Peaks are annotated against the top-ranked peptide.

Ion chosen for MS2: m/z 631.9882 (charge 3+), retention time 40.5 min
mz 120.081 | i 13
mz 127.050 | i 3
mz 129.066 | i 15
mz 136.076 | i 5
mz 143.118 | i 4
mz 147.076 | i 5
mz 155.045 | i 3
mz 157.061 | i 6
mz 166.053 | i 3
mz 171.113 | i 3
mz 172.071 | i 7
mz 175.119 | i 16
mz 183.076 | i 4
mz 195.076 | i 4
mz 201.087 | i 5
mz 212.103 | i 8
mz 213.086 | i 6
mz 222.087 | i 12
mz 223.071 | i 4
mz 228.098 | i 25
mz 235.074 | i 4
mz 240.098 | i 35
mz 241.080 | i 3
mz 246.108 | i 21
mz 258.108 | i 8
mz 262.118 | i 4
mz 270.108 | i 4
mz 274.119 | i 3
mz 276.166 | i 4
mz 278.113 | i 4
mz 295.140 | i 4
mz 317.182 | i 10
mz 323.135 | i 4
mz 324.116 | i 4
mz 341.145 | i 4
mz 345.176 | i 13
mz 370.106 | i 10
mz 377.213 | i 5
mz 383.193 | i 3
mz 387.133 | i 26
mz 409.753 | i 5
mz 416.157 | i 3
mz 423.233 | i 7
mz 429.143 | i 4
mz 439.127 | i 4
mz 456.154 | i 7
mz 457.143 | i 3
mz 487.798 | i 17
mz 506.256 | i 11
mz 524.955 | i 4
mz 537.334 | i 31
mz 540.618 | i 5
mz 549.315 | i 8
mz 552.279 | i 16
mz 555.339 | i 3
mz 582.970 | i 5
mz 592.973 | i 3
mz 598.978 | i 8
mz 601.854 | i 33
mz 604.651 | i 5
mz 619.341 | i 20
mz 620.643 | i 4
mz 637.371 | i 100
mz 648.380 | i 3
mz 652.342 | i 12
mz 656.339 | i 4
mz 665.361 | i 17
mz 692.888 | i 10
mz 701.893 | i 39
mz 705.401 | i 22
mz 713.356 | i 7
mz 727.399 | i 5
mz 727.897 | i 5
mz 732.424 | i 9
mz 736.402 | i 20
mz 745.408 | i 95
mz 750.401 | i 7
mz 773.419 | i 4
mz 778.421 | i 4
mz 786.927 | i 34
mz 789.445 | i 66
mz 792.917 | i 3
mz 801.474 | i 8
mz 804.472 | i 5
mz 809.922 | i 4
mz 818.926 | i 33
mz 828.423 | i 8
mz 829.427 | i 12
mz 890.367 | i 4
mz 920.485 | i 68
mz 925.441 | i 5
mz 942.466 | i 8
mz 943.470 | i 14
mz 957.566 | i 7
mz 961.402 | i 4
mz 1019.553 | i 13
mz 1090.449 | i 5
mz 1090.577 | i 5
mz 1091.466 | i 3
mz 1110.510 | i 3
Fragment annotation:
175.119  y(1) +R
409.753  y(6)++
487.798  y(8)++ +GV
537.334  y(9)++ +V
601.854  y(10)++ +E
637.371  y(11)++ +A
701.893  y(12)++ +E
745.408  y(13)++ +S
818.926  y(14)++ +M[Oxidation]
258.108  b(2) +EQ
555.339  y(4)-NH3
801.474  y(6)-NH3
957.566  y(8)-NH3
692.888  y(12)-H2O++
736.402  y(13)-H2O++
786.927  y(14)-CH4SO++
809.922  y(14)-H2O++
240.098  b(2)-H2O
241.080  b(2)-NH3
341.145  b(3)-CH4SO
387.133  b(3)-H2O
183.076  internal-EA-H2O
201.087  internal-EA
235.074  internal-M[Oxidation]S
120.081  immonium F
Leading candidate: EQM[Oxidation]SEAEVGVFVQRLR (0.99)
Modified residues: oxidation on M3
Elemental formula: C80H132N24O27S
Backbone bonds with an ion: 9 of 15
From protein: Enoyl-CoA hydratase domain-containing protein 2, mitochondrial (ECHDC2, Q86YB7)
Position in protein: 100-115
Species: Homo sapiens
Neutral mass: 1892.943 Da

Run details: The origin of the sample is Homo sapiens. Protease: trypsin. Fragmentation type: HCD.